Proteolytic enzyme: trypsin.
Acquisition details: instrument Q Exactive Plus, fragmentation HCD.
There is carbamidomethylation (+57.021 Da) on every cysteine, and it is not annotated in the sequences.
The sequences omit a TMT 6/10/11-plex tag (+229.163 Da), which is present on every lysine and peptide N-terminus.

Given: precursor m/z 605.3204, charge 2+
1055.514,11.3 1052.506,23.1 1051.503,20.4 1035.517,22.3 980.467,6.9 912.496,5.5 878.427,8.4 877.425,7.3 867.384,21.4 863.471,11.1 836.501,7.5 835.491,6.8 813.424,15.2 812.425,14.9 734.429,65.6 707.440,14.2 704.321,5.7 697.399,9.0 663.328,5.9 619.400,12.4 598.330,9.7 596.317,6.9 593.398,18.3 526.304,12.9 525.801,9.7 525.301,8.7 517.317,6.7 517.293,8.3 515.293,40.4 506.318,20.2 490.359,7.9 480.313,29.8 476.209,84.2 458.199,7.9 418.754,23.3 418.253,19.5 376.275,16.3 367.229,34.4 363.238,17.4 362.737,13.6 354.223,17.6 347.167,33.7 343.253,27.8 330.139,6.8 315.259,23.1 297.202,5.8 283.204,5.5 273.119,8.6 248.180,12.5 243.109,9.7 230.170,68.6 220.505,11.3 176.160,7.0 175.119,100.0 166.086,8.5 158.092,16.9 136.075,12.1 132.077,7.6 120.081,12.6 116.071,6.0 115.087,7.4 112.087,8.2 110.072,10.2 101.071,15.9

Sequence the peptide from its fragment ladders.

The neutral mass calculated from the precursor m/z 605.3204 and charge 2+ is 1208.626 Da.

From the C-terminus, the y series, with water plus one proton (19.018) as its origin:
y1 175.119: +156.101 = R
y3 347.167: +172.048 = a gap consistent with D + G
y4 476.209: +129.042 = E
y6 704.321: +228.112 = a gap consistent with D + L/I, or E + V, or M + P
y7 867.384: +163.063 = Y
How far from the last y ion to MH+? 342.25 = L/I with the terminal +229.16

b series | from N-terminus | start H+ (1.007):
b1 343.253: +342.246 = L/I with the terminal +229.16
b2 506.318: +163.065 = Y
b3 619.400: +113.082 = L/I
b4 734.429: +115.029 = D
b5 863.471: +129.042 = E
b7 1035.517: +172.046 = a gap consistent with D + G
MH+ less water exceeds the last b ion by 156.11, corresponding to R

Combined: LYLDE[gap 172.046]R. These steps give only the mass of each gap. Read L as L or I.

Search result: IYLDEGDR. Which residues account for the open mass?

172.046 Da is GD, whose residues add up to 172.048.
Its calculated mass is 1208.624 Da, and the precursor gives 1208.626.

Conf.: firm, 99%
Fragment annotation:
y1 175.12
y4 476.21
intact tag 230.17
b4 734.43
y3 347.17
b1 343.25
a1 315.26
b7 1035.52
y7 867.38
b2 506.32
y1-17 158.09
b3 619.40
imm Y 136.08
b5 863.47
y2-17 273.12
imm R-17 112.09
y4-18 458.20
precursor-18^2+ 596.32
y3-17 330.14
y6 704.32